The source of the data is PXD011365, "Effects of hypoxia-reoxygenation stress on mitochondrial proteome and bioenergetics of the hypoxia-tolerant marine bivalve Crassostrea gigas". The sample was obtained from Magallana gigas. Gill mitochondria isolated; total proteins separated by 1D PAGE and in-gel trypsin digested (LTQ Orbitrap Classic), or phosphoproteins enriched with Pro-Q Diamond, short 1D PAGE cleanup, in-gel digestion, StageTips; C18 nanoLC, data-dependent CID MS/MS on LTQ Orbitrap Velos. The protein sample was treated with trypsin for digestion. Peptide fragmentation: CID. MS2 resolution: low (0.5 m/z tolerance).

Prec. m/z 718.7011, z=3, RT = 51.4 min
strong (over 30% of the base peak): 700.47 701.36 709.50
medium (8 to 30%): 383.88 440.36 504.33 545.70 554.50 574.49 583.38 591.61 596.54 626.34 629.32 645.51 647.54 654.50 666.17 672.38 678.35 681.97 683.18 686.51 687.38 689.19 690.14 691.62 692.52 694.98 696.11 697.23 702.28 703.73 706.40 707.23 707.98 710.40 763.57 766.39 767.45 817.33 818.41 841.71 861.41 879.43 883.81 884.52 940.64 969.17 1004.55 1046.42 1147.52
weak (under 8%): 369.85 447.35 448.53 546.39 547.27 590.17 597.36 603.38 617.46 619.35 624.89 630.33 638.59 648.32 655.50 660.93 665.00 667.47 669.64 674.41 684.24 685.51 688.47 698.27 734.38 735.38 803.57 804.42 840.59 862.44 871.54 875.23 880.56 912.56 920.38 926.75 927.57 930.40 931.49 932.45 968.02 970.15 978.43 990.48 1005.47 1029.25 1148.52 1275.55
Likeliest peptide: MREIVHLQTGQC[Propionamide]GNQIGAK (prob. 0.75); alternatively anything else (prob. 0.25)
Labelled peaks:
383.88  b6^2
440.36  b7^2
504.33  b8^2
574.49  y11^2 or b10-H2O^2
583.38  b10^2
629.32  b5
647.54  b11^2
687.38  y7
688.47  y7+i
694.98  y13^2
734.38  b12^2
763.57  y14^2
766.39  b6
767.45  b6+i
861.41  y8
879.43  b7
880.56  b7+i
883.81  b15^2
940.64  b16^2
969.17  b17^2
990.48  b8-NH3
1004.55  b18^2
1046.42  y10
1147.52  y11
1148.52  y11+i
1275.55  y12